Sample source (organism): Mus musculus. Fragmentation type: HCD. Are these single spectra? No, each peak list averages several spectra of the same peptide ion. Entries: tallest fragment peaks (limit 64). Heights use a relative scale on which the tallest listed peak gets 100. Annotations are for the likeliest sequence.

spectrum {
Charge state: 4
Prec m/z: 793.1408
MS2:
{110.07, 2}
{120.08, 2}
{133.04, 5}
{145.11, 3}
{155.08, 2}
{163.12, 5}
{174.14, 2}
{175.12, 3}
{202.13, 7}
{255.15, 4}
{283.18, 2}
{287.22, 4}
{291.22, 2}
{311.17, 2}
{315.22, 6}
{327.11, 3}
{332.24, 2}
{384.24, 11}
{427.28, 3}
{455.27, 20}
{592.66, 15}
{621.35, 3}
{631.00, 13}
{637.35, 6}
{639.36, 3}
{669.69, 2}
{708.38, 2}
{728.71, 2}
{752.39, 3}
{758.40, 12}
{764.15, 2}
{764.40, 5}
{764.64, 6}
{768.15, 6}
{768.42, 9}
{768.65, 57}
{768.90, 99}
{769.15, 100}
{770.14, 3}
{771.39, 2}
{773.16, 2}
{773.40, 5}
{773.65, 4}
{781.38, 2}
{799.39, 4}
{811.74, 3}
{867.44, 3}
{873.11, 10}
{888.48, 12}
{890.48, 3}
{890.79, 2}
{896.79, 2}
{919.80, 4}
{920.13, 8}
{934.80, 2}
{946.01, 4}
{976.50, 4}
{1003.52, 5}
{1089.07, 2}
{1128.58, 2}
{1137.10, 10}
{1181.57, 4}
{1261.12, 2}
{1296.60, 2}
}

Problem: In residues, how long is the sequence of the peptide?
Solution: 27 residues long.

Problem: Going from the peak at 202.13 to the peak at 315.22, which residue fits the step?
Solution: The gap is 113.09, which matches leucine or isoleucine (L/I), residue mass 113.08.

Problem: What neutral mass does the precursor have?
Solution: It is 3168.534 Da, since (m/z − 1.00728) × 4 gives that value.

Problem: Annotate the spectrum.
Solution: immonium F = 120.08, immonium C(cam) = 133.04, tag ion = 145.11, int PG = 155.08, a1 = 174.14, y1 = 175.12, b1 = 202.13, y2-NH3 = 255.15, a2 = 287.22, b2 = 315.22, b3-H3PO4 = 384.24, b4-H3PO4 = 455.27, y15+++ = 592.66, y16+++ = 631.00, y12++ = 637.35, b6-H3PO4 = 639.36, y14++ = 752.39, y20+++ = 758.40, p-H3PO4++++ = 768.65, p-H3PO4++++ isotope = 768.90, p-H3PO4++++ 2nd isotope = 769.15, b7-H3PO4 = 799.39, y21+++ = 811.74, y23+++ = 873.11, y8 = 888.48, y24+++ = 896.79, y16++ = 946.01, y17++ = 1003.52, y20-NH3++ = 1128.58, y20++ = 1137.10, b11-H3PO4 = 1181.57, b12-H3PO4 = 1296.60

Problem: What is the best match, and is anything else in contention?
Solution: (+144.10)-GLS(+79.97)APSC(+57.02)PGLDDK(+144.10)TEASARPGFLAMPR
Confidence: fairly high

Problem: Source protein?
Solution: Perilipin-1 (Plin1, Q8CGN5), residues 458 to 484.

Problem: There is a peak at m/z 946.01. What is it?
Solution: m/z 946.01 is labelled y16++, which refers to the last 16 residues (DKTEASARPGFLAMPR), charge 2+.